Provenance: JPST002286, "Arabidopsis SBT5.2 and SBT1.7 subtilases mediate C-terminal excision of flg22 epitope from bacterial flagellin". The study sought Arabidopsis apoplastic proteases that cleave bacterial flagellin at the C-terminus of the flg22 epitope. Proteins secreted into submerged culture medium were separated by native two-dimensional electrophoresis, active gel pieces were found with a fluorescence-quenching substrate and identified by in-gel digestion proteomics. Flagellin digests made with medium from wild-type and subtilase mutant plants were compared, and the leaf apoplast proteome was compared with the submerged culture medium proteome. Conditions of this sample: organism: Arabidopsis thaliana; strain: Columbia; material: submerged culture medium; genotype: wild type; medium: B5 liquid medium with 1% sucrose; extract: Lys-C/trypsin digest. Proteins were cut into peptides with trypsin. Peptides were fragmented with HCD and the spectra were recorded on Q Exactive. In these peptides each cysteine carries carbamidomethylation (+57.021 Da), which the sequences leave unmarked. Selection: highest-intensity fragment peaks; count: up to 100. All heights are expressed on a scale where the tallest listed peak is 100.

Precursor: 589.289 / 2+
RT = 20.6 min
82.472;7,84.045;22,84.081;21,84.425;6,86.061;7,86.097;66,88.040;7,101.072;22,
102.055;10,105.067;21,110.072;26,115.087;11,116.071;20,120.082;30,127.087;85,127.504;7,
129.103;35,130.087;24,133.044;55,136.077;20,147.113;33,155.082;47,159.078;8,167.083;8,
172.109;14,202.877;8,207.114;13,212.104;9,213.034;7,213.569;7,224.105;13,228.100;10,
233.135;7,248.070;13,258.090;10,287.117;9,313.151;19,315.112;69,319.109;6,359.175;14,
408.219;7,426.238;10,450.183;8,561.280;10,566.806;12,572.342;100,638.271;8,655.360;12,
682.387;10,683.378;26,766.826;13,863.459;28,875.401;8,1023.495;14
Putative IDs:
1. GPCYQPNTIK - 0.90
Theoretical neutral mass: 1176.5597 Da
Explained intensity: 67%
Backbone bonds with an ion: 4 of 9
Observed mass: 1176.563 Da
Residues whose order the peaks leave open: G1-P2, Y4-Q5, P6-I9
Peaks accounted for: {"572.342": "y5", "127.087": "a2", "315.112": "b3", "86.097": "Imm-L/I", "133.044": "Imm-C(cam)", "155.082": "b2", "129.103": "y1-H2O", "147.113": "y1", "863.459": "y7", "683.378": "y6-NH3", "130.087": "y1-NH3", "84.045": "Imm-Q-NH3", "101.072": "Imm-Q", "84.081": "Imm-K-NH3", "136.077": "Imm-Y", "313.151": "int PNT", "1023.495": "y8", "426.238": "int PNTI", "682.387": "y6-H2O", "258.090": "int PC", "212.104": "int PN", "287.117": "a3"}